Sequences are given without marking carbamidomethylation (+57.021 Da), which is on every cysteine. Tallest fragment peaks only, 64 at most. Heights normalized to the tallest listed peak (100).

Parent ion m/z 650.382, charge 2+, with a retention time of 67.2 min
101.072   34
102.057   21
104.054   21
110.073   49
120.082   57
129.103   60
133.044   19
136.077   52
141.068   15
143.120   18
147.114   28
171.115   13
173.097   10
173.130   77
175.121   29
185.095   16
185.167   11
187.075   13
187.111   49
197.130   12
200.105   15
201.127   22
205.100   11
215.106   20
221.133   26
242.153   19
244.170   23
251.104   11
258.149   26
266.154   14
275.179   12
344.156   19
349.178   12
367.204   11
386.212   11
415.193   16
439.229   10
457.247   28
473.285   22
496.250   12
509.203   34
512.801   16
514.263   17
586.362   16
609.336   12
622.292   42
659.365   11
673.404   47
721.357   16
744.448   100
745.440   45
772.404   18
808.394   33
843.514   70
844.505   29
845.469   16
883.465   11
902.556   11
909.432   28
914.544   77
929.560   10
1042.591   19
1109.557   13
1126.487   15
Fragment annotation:
  175.121 y1+ +R
  473.285 y5+
  586.362 y6+ +I
  673.404 y7+ +S
  744.448 y8+ +A
  843.514 y9+ +V
  914.544 y10+ +A
  1042.591 y11+ +Q
  258.149 b3+ +SGL
  386.212 b4+ +Q
  457.247 b5+ +A
  512.801 y11-H2O++
  439.229 b5-H2O+
  609.336 b7-H2O+
  242.153 int. AVA
  101.072 immonium Q
Peptide call: SGLQAVASIAGGIR
Confidence: 99%
Modifications: none | Chemical formula: C55H98N18O18 | Share of listed intensity explained: 32% | Bonds covered: 8 of 13 | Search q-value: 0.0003 | From protein: 3-ketoacyl-CoA thiolase, peroxisomal (ACAA1, P09110) | Organism: Homo sapiens | Specificity: one end was not made by the enzyme | Order not fixed by the main ion series: S1-L3, A10-I13

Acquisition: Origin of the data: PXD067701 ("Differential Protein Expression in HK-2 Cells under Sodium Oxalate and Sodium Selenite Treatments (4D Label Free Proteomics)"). Sample from Homo sapiens. Conditions of this sample: strain: HK-2; material: cells. Peptides were generated by digestion with trypsin. Fragment spectra were generated by HCD and measured on Q Exactive.